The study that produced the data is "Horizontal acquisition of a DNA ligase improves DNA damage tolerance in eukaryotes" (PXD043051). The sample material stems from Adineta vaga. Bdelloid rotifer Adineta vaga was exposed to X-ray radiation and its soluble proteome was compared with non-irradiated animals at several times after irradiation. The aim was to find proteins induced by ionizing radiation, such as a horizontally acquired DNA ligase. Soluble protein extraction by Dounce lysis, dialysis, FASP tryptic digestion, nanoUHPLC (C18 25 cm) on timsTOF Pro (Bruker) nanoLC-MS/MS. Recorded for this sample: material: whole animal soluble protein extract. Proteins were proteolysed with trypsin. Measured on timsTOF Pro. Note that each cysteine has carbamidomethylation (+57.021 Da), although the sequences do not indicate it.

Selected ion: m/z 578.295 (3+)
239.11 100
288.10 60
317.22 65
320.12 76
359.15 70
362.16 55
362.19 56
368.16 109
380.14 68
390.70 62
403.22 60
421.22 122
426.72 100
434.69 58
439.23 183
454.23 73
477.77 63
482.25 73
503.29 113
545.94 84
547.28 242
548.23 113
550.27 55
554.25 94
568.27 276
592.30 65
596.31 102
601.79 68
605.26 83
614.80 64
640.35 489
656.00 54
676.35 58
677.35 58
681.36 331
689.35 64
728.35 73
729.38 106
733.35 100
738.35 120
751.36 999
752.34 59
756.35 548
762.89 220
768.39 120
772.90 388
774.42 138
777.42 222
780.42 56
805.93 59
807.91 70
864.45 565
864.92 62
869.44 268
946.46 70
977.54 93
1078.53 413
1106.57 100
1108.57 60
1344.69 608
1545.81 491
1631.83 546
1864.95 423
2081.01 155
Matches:
#1 TSSITHEILGFDDLGK (confident, 99%)
Mods: none
Formula: C76H121N19O27
Monoisotopic mass: 1731.8679 Da
Bond coverage: 10 of 15
From protein: Tr-type G domain-containing protein (BJG266_LOCUS40294, A0A815PGM4)
Precursor neutral mass: 1731.863 Da
Fragment assignments: 317.22 -> y3; 320.12 -> internal-GFD; 368.16 -> internal-THE; 439.23 -> internal-SITH; 547.28 -> y5; 729.38 -> y13 2+; 733.35 -> y7-H2O; 738.35 -> b7-H2O; 751.36 -> y7; 756.35 -> b7; 772.90 -> y14 2+; 807.91 -> y15-NH3 2+; 864.45 -> y8; 869.44 -> b8; 977.54 -> y9; 1106.57 -> y10; 1344.69 -> y12; 1631.83 -> y15